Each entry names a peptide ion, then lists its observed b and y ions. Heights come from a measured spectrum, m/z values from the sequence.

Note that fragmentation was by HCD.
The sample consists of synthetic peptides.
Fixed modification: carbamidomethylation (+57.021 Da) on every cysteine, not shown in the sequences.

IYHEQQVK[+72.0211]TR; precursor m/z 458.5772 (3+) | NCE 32
[
175.119, 477 [y1]
238.645, 34 [y3++]
272.132, 37 [b4++]
276.167, 228 [y2]
277.155, 81 [b2]
288.179, 38 [y4++]
336.161, 105 [b5++]
414.214, 88 [b3]
476.283, 1000 [y3]
543.256, 145 [b4]
549.289, 140 [y8++]
549.783, 37 [b8++]
575.351, 238 [y4]
630.820, 75 [y9++]
671.315, 71 [b5]
703.410, 148 [y5]
799.373, 138 [b6]
831.468, 48 [y6]
898.442, 31 [b7]
960.511, 166 [y7]
]

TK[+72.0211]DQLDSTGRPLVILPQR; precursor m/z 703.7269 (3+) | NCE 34
[
175.119, 309 [y1]
302.171, 204 [b2]
303.178, 35 [y2]
400.230, 66 [y3]
417.198, 73 [b3]
509.738, 21 [b9++]
513.314, 33 [y4]
574.867, 50 [y10++]
625.391, 40 [y11++]
626.398, 31 [y5]
668.907, 303 [y12++]
725.467, 25 [y6]
726.420, 317 [y13++]
742.391, 24 [b13++]
782.962, 215 [y14++]
798.933, 86 [b14++]
846.991, 334 [y15++]
904.505, 1000 [y16++]
935.604, 114 [y8]
1004.563, 26 [y17++]
]

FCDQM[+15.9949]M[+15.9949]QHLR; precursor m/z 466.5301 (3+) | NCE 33
[
175.119, 1000 [y1]
288.203, 236 [y2]
425.262, 259 [y3]
553.320, 193 [y4]
700.356, 99 [y5]
847.391, 66 [y6]
]

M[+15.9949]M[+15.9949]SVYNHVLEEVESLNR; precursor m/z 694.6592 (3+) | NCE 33
[
175.119, 365 [y1]
289.162, 58 [y2]
295.078, 122 [b2]
382.110, 48 [b3]
402.246, 135 [y3]
448.175, 340 [b7++]
489.278, 292 [y4]
497.710, 80 [b8++]
554.252, 55 [b9++]
618.321, 339 [y5]
618.773, 51 [b10++]
662.846, 101 [y11++]
717.389, 213 [y6]
758.285, 156 [b6]
801.400, 43 [y13++]
846.432, 302 [y7]
894.450, 150 [y15++]
895.344, 43 [b7]
975.474, 482 [y8]
1088.558, 1000 [y9]
1187.627, 208 [y10]
]

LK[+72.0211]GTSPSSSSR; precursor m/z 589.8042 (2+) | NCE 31
[
175.119, 41 [y1]
262.151, 10 [y2]
310.654, 13 [y6++]
314.207, 312 [b2]
349.183, 15 [y3]
354.170, 7 [y7++]
371.229, 85 [b3]
404.693, 2 [y8++]
433.204, 1 [y9++]
436.215, 15 [y4]
472.277, 24 [b4]
502.748, 2 [b10++]
523.247, 33 [y5]
533.262, 135 [y10++]
559.309, 9 [b5]
620.300, 267 [y6]
656.361, 1 [b6]
707.332, 183 [y7]
743.393, 1 [b7]
808.380, 113 [y8]
865.401, 1000 [y9]
917.457, 1 [b9]
1004.490, 1 [b10]
1065.517, 49 [y10]
]

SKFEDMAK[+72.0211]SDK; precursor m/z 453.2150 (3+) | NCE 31
[
131.574, 7 [y2++]
147.113, 410 [y1]
216.134, 135 [b2]
262.140, 259 [y2]
275.148, 175 [y4++]
304.140, 45 [b5++]
310.666, 65 [y5++]
349.172, 623 [y3]
363.203, 82 [b3]
369.660, 33 [b6++]
376.186, 51 [y6++]
492.245, 99 [b4]
505.237, 8 [b8++]
549.288, 1000 [y4]
571.755, 6 [y9++]
607.272, 688 [b5]
620.325, 827 [y5]
635.803, 50 [y10++]
738.313, 155 [b6]
751.365, 84 [y6]
809.350, 28 [b7]
866.392, 35 [y7]
995.435, 4 [y8]
1009.466, 3 [b8]
1096.498, 4 [b9]
1142.503, 6 [y9]
]

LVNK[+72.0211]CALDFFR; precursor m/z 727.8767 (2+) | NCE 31
[
175.119, 463 [y1]
213.160, 833 [b2]
322.187, 249 [y2]
327.203, 559 [b3]
469.256, 1000 [y3]
527.319, 182 [b4]
584.283, 491 [y4]
621.800, 5 [y9++]
640.821, 28 [b10++]
697.367, 373 [y5]
768.404, 917 [y6]
1128.551, 17 [y8]
1133.566, 21 [b9]
]

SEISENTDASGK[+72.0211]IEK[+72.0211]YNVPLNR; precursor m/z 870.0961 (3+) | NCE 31
[
175.119, 124 [y1]
217.082, 249 [b2]
250.153, 31 [y4++]
289.162, 39 [y2]
299.687, 2 [y5++]
330.166, 125 [b3]
356.709, 1 [y6++]
402.246, 30 [y3]
417.198, 29 [b4]
499.299, 1000 [y4]
538.298, 5 [y8++]
546.241, 29 [b5]
598.367, 149 [y5]
602.820, 6 [y9++]
646.286, 5 [b12++]
659.362, 3 [y10++]
660.284, 26 [b6]
712.410, 210 [y6]
759.420, 6 [y11++]
761.331, 29 [b7]
767.349, 1 [b14++]
831.446, 1 [y13++]
866.965, 1 [y14++]
867.407, 12 [b15++]
875.473, 243 [y7]
876.358, 23 [b8]
947.395, 27 [b9]
1034.427, 19 [b10]
1055.495, 4 [b18++]
1075.589, 90 [y8]
1091.449, 14 [b11]
1096.545, 17 [y18++]
1140.061, 1 [y19++]
1204.632, 152 [y9]
1217.585, 3 [b21++]
1291.565, 24 [b12]
1317.716, 46 [y10]
1404.649, 10 [b13]
1517.832, 2 [y11]
1533.692, 15 [b14]
1574.854, 1 [y12]
1661.886, 1 [y13]
1732.923, 1 [y14]
1847.950, 3 [y15]
]

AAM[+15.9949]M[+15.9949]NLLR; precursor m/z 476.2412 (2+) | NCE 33
[
143.081, 291 [b2]
175.119, 1000 [y1]
288.203, 232 [y2]
290.117, 324 [b3]
405.204, 407 [y6++]
515.330, 843 [y4]
662.365, 557 [y5]
809.401, 104 [y6]
]

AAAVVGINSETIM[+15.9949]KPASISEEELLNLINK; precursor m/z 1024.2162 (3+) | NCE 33
[
131.081, 7 [y2++]
143.081, 317 [b2]
147.113, 35 [y1]
214.119, 1000 [b3]
244.166, 7 [y4++]
261.156, 294 [y2]
313.187, 719 [b4]
374.240, 175 [y3]
412.255, 124 [b5]
469.277, 126 [b6]
487.324, 117 [y4]
582.361, 48 [b7]
601.367, 207 [y5]
696.404, 7 [b8]
714.451, 142 [y6]
783.436, 16 [b9]
827.535, 85 [y7]
835.454, 21 [y15++]
899.501, 69 [y16++]
956.578, 64 [y8]
973.019, 33 [y17++]
1029.561, 18 [y18++]
1080.085, 42 [y19++]
1085.620, 94 [y9]
1122.557, 9 [b22++]
1144.606, 19 [y20++]
1179.099, 10 [b23++]
1188.122, 40 [y21++]
1214.663, 51 [y10]
1245.144, 91 [y22++]
1301.686, 233 [y23++]
1301.695, 233 [y11]
1330.197, 160 [y24++]
1379.731, 101 [y25++]
1414.779, 77 [y12]
1501.811, 71 [y13]
1572.848, 37 [y14]
1669.901, 393 [y15]
1797.996, 54 [y16]
1945.031, 17 [y17]
]

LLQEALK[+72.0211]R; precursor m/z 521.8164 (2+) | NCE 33
[
175.119, 503 [y1]
227.175, 730 [b2]
375.235, 521 [y2]
484.277, 51 [b4]
488.319, 345 [y3]
816.457, 1000 [y6]
929.541, 126 [y7]
]

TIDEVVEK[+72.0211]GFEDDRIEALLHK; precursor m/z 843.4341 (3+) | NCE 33
[
147.113, 227 [y1]
215.139, 697 [b2]
284.172, 769 [y2]
330.166, 532 [b3]
397.256, 192 [y3]
459.209, 368 [b4]
522.266, 63 [b9++]
547.819, 71 [y9++]
558.277, 140 [b5]
581.377, 73 [y5]
657.345, 67 [b6]
710.420, 80 [y6]
743.388, 75 [y12++]
771.899, 395 [y13++]
871.957, 457 [y14++]
936.479, 404 [y15++]
979.605, 165 [y8]
986.013, 793 [y16++]
986.504, 940 [b8]
1035.547, 324 [y17++]
1094.632, 138 [y9]
1100.068, 174 [y18++]
1157.582, 1000 [y19++]
1338.701, 80 [y11]
1485.770, 91 [y12]
1542.791, 135 [y13]
]